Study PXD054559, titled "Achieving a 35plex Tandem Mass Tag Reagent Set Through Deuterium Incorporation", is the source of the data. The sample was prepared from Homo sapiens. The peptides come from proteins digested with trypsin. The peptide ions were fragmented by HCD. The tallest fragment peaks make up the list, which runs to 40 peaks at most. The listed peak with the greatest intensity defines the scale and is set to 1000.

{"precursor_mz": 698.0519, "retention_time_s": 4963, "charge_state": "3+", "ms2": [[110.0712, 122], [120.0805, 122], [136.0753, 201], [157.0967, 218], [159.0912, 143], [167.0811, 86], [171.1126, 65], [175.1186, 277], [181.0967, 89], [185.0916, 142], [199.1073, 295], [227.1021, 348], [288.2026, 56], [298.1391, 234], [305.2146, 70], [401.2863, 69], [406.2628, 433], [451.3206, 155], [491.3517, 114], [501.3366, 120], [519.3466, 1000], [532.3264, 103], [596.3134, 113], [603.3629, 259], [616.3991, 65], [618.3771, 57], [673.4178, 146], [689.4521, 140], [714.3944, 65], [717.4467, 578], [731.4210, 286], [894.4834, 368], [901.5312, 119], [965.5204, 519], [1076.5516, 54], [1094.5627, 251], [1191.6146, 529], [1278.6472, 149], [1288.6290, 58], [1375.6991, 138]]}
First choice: [+304.2071]-TLPTPSPEAYQAMLLR (prob. 0.99)
Mods: a TMTpro tag on the N-terminus; Backbone bonds with an ion: 15 of 15; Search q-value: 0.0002; Order taken from the database: none
Interpreted peaks: y1 175.1186, y2 288.2026, y3 401.2863, y4 532.3264, y5 603.3629, y6 731.4210, y7 894.4834, y8 965.5204, y9 1094.5627, y10 1191.6146, y10²⁺ 596.3134, y11 1278.6472, y12 1375.6991, b1 406.2628, b2 519.3466, b3 616.3991, b4 717.4467, b6 901.5312, y6-NH3 714.3944, y9-H2O 1076.5516, b2-H2O 501.3366, a2 491.3517, a4 689.4521, internal PS-CO 157.0967, internal PS-H2O 167.0811, internal PT-CO 171.1126, internal PT-H2O 181.0967, internal PS 185.0916, internal PT 199.1073, internal PE 227.1021, internal PEA 298.1391, immonium Y 136.0753, intact tag 305.2146